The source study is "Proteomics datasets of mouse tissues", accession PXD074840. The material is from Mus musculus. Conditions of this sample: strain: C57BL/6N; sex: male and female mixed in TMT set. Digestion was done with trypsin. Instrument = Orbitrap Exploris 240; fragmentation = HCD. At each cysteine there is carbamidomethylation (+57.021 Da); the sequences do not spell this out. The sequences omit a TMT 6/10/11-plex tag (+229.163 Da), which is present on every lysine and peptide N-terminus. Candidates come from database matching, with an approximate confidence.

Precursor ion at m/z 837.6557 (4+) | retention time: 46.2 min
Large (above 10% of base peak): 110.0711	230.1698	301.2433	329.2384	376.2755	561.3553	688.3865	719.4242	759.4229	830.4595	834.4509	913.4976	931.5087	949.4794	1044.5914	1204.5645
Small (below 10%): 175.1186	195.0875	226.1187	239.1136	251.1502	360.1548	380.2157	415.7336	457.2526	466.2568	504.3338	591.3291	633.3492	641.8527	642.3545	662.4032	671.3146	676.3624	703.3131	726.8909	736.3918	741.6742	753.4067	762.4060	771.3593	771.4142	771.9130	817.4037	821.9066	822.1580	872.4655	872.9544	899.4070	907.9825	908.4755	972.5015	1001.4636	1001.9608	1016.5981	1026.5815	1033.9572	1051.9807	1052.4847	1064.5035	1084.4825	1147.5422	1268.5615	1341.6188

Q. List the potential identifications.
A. VPFDAATLHTSTAMAAQHGM[+15.9949]DDDGTGQK - firm, 98%

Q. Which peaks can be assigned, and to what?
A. imm H = 110.0711, b1 = 329.2384, y5 = 719.4242, cleaved tag = 230.1698, b4 = 688.3865, b7 = 931.5087, b8 = 1044.5914, y10-CH4SO = 1204.5645, y3 = 561.3553, b6 = 830.4595, y1 = 376.2755, b7-H2O = 913.4976, a1 = 301.2433, b5 = 759.4229, y7 = 949.4794, y6 = 834.4509, b8-H2O = 1026.5815, y11-CH4SO++ = 671.3146, b13-H2O++ = 762.4060, b13++ isotope = 771.9130, b10++ isotope = 642.3545, HT internal = 239.1136, y8 = 1064.5035, b10++ = 641.8527, y11-CH4SO = 1341.6188, y11++ = 703.3131, y9-CH4SO = 1147.5422, b9++ = 591.3291, y10 = 1268.5615, b12-H2O++ = 726.8909, b13++ = 771.4142, PFD internal = 360.1548, y4 = 662.4032, HG internal = 195.0875, y2 = 504.3338, b11-H2O++ = 676.3624, LH internal = 251.1502, a8 = 1016.5981

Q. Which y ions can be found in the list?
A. y1, y2, y3, y4, y5, y6, y7, y8, y10 and y11.